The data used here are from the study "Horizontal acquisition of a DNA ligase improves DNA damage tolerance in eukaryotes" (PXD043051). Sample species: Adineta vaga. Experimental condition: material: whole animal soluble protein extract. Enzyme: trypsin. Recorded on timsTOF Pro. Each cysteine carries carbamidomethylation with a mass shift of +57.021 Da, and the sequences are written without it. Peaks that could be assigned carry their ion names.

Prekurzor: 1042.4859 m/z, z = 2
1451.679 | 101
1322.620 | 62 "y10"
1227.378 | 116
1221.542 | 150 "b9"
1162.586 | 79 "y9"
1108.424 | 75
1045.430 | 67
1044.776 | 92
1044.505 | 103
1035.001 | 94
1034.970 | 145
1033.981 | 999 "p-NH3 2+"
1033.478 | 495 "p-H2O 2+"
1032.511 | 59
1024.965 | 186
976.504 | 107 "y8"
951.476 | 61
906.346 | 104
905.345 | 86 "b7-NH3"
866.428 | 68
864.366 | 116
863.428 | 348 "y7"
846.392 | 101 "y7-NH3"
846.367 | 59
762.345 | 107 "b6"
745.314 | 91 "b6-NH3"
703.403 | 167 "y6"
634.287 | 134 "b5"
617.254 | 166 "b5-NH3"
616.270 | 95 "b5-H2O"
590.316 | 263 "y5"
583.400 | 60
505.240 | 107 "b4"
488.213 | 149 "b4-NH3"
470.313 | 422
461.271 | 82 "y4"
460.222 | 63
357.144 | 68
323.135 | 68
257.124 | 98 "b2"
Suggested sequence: QQTFEQCWLCIENLSK
Match probability: 99%
Mods: only the fixed ones | Calculated monoisotopic mass: 2082.9503 Da | Mass error: +3.3 ppm | Share of listed intensity explained: 65% | Cleavages seen: 10 of 15